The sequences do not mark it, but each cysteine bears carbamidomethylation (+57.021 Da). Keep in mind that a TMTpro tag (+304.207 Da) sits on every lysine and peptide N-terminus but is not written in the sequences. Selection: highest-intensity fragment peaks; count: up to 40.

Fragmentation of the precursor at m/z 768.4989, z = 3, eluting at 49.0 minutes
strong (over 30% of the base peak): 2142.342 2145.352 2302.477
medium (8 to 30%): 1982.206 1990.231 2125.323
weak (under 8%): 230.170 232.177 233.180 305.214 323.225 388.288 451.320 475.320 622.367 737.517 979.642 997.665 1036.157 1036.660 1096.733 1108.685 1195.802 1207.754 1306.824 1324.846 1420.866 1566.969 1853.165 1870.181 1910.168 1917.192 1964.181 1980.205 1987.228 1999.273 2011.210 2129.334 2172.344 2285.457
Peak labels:
| m/z | ion |
|---|---|
| 305.214 | tag ion |
| 451.320 | y1 |
| 737.517 | b1 |
| 979.642 | b3 |
| 997.665 | y3 |
| 1096.733 | y4 |
| 1108.685 | b4 |
| 1195.802 | y5 |
| 1207.754 | b5 |
| 1306.824 | b6 |
| 1324.846 | y6 |
| 1420.866 | b7 |
| 1566.969 | y8 |
| 1853.165 | b8 |
Leading candidate: KLEEVVNKK (highly likely)
Formula: C80[13C]28H187N17[15N]8O27
Error: +0.8 ppm
Explained intensity: 13%
Protein: Zinc finger CCCH domain-containing protein 15 (Zc3h15, Q6U6G5)
Protein positions: 157-165
Organism: Rattus norvegicus
Order taken from the database: L2-E3

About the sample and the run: organism=Rattus norvegicus. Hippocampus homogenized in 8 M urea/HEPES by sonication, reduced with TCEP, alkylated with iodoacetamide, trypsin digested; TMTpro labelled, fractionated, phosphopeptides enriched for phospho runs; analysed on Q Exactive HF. Experimental condition: material: hippocampus; time: aged (70 weeks old at start); tmt mix: ethanol gavage and water gavage rats; fraction: 15. Protease used: trypsin. Instrument | Q Exactive HF.